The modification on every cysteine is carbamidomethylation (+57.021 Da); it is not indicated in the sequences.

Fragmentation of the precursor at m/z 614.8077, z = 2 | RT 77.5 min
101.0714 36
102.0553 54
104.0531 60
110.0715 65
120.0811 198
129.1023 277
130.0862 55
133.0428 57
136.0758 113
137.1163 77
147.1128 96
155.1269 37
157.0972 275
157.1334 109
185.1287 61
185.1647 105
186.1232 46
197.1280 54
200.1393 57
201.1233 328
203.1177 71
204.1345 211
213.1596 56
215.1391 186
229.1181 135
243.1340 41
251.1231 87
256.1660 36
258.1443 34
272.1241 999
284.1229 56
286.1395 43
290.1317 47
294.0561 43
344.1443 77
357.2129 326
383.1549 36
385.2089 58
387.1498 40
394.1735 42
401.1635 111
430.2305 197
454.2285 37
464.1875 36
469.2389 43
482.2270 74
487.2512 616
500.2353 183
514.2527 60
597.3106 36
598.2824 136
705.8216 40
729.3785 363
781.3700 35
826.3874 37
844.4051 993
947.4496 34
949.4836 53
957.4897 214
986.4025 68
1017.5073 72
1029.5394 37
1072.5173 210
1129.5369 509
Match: VGDIDIEGPEGK
Probability: 99%
PTMs: none | Molecular formula: C52H85N13O21 | Theoretical neutral mass: 1227.5983 Da | Share of listed intensity explained: 77% | Cleavages seen: 9 of 11 | Species: Homo sapiens
Peak assignments:
101.0714 36 unassigned
102.0553 54 imm E
104.0531 60 unassigned
110.0715 65 unassigned
120.0811 198 unassigned
129.1023 277 a2
130.0862 55 y1-NH3
133.0428 57 unassigned
136.0758 113 unassigned
137.1163 77 unassigned
147.1128 96 y1
155.1269 37 unassigned
157.0972 275 b2
157.1334 109 unassigned
185.1287 61 unassigned
185.1647 105 unassigned
186.1232 46 y2-H2O
197.1280 54 unassigned
200.1393 57 unassigned
201.1233 328 internal DI-CO
203.1177 71 unassigned
204.1345 211 y2
213.1596 56 unassigned
215.1391 186 internal IE-CO
229.1181 135 internal DI
243.1340 41 internal IE
251.1231 87 unassigned
256.1660 36 unassigned
258.1443 34 unassigned
272.1241 999 b3
284.1229 56 internal EGP
286.1395 43 internal GDI
290.1317 47 unassigned
294.0561 43 unassigned
344.1443 77 internal DID
357.2129 326 a4
383.1549 36 unassigned
385.2089 58 b4
387.1498 40 unassigned
394.1735 42 unassigned
401.1635 111 unassigned
430.2305 197 y4
454.2285 37 unassigned
464.1875 36 unassigned
469.2389 43 y5-H2O
482.2270 74 b5-H2O
487.2512 616 y5
500.2353 183 b5
514.2527 60 unassigned
597.3106 36 unassigned
598.2824 136 y6-H2O
705.8216 40 unassigned
729.3785 363 y7
781.3700 35 b8-H2O
826.3874 37 y8-H2O
844.4051 993 y8
947.4496 34 unassigned
949.4836 53 unassigned
957.4897 214 y9
986.4025 68 unassigned
1017.5073 72 unassigned
1029.5394 37 unassigned
1072.5173 210 y10
1129.5369 509 y11

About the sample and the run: Taxon: Homo sapiens. Fragmented using HCD.